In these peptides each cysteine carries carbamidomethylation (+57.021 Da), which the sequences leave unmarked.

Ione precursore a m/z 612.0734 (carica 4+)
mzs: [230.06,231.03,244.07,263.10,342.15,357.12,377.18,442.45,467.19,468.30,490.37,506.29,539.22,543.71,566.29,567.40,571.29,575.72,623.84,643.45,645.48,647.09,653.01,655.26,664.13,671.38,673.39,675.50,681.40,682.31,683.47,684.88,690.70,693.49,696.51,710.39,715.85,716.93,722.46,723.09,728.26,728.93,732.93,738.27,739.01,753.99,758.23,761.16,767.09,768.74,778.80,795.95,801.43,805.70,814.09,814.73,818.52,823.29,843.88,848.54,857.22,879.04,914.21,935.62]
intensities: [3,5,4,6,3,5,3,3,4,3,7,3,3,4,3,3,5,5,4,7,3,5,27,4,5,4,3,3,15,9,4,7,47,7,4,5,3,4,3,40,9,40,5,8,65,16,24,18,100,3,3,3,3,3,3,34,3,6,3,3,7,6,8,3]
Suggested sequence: GWICKIKLSSPDELKSLLNDE (confidence 99%)
Modifications: only the fixed ones | Precursor mass error: +1.0 ppm | Backbone bonds with an ion: 9 of 20 | Protein match: Putative glycine cleavage system H protein, mitochondrial (gcv3, Q9HDV9) | Location: 136-156 | Species: Schizosaccharomyces pombe | Neutral mass: 2444.264 Da
Labelled peaks:
y_2: 263.10
y_3: 377.18
y_4: 490.37
y_7: 818.52
b_2: 244.07
b_3: 357.12
b_5: 645.48
b_13++: 758.23
b_14++: 814.73
b_17+++: 653.01
b_20+++: 767.09
b_18+++ or y_6: 690.70
b_20-H2O+++ or b_20-NH3+++: 761.16

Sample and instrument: Organism of origin: Schizosaccharomyces pombe OY26. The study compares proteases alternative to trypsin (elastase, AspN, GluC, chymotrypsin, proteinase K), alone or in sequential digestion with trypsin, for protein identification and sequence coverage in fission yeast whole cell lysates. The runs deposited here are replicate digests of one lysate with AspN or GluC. Peptides were produced with Glu-C as the protease. Tandem mass spectra were obtained on LTQ Orbitrap Elite by means of CID fragmentation. The fragment scans are low resolution (about ±0.5 m/z).